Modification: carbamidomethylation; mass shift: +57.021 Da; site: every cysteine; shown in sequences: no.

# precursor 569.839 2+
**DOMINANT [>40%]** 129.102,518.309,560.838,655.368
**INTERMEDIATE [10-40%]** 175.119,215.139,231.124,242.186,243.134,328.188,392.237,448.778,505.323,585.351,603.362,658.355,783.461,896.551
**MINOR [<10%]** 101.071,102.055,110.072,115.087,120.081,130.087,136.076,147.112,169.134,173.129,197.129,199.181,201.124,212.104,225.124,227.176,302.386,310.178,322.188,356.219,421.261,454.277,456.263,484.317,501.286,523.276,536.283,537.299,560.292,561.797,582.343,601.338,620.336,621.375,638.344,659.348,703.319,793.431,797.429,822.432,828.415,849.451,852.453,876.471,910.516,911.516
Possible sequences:
1) ELLKHPVFR (99%)
Modifications: none; Elemental formula: C54H87N15O12; Theoretical neutral mass: 1137.6659 Da; Backbone bonds with an ion: 8 of 8; Protein: Mitogen-activated protein kinase kinase kinase 1 (MAP3K1, Q13233)
What each peak is: 102.055 is a1 | 110.072 is immonium H | 120.081 is immonium F | 169.134 is int PV-CO | 175.119 is y1 | 197.129 is int PV | 199.181 is int LL-CO | 215.139 is a2 | 225.124 is b2-H2O | 227.176 is int LL | 242.186 is int LK | 243.134 is b2 | 322.188 is y2 | 328.188 is y5++ | 356.219 is b3 | 392.237 is y6++ | 421.261 is y3 | 448.778 is y7++ | 484.317 is b4 | 501.286 is y4-NH3 | 505.323 is y8++ | 518.309 is y4 | 560.838 is precursor-H2O++ | 603.362 is b5-H2O | 621.375 is b5 | 638.344 is y5-NH3 | 655.368 is y5 | 783.461 is y6 | 896.551 is y7

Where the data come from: The sample was taken from Homo sapiens. Sample conditions: material: cultured breast cancer cells; fraction: 01. The proteins underwent trypsin digestion. The method of fragmentation was HCD.